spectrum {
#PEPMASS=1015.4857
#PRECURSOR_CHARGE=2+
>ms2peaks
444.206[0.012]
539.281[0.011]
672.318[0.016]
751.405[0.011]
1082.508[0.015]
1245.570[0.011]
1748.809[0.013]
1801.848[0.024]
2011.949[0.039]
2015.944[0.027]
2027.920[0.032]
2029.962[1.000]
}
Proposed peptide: DLGGTLDLYDTDEHLQPK (fairly confident, 90%)
Chemical formula: C88H136N22O33
Precursor error: -3.5 ppm
Share of listed intensity explained: 91%
Bond coverage: 6 of 17
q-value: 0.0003
Protein: Prolyl 3-hydroxylase OGFOD1 (Ogfod1, Q3U0K8)
Protein positions: 177-194
Taxon: Mus musculus
Neutral mass: 2028.957 Da
Order not shown by the fragments: D1-L2, G3-T5, L6-D7, D10-D12, E13-K18
Fragment assignments: precursor+ = 2029.962; y16+ = 1801.848; b7+ = 672.318; y9+ = 1082.508; b5+ = 444.206; y10+ = 1245.570; b6-H2O+ = 539.281; y6+ = 751.405

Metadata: Species sampled: Mus musculus. Digest: trypsin. Instrument of acquisition: timsTOF Pro. Fragment m/z values are singly charged equivalents where a charge could be assigned, and as recorded otherwise.